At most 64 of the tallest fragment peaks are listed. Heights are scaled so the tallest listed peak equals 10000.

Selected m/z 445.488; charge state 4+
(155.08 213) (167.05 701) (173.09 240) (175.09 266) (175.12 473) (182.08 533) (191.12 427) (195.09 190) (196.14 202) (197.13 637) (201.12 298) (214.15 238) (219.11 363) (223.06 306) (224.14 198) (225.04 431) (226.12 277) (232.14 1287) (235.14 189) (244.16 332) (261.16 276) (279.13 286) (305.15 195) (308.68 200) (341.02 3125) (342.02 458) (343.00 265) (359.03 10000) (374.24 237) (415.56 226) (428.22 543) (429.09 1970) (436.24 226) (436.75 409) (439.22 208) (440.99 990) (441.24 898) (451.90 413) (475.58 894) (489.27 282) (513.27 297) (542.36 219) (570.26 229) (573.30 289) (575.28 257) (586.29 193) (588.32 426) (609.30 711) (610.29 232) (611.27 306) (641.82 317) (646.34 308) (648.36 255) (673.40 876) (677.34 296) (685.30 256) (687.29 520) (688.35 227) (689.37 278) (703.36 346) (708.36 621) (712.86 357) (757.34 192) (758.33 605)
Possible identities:
* QLIAAHEQGKDVDLNK, 99%
PTMs: none; Formula: C76H127N23O26; Calculated monoisotopic mass: 1777.9323 Da; Matched intensity: 18%; Organism: Cricetulus griseus; Precursor neutral mass: 1777.923 Da; Residues whose order the peaks leave open: Q1-L2, E7-K10, D11-V12, N15-K16
Annotation: precursor-H2O^4 at 440.99 | precursor-NH3^4 at 441.24 | y13^3 at 475.58 | y11^3 at 428.22 | y12^3 at 451.90 | y13^2 at 712.86 | y6 at 703.36 | y11^2 at 641.82 | y14^3 at 513.27 | y12^2 at 677.34 | y10^2 at 573.30 | y4 at 489.27 | y2 at 261.16 | a2 at 214.15 | y3 at 374.24 | b6-H2O^2 at 308.68 | b2-H2O at 224.14

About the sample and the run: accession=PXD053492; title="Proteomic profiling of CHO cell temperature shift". The sample under study is from Cricetulus griseus. Sample conditions: strain: CHO-K1 (monoclonal antibody producing); material: cells; medium: SFM-II; treatment: temperature shift to 31 °C. The digest was prepared with trypsin. Data were collected with HCD fragmentation on Orbitrap Eclipse.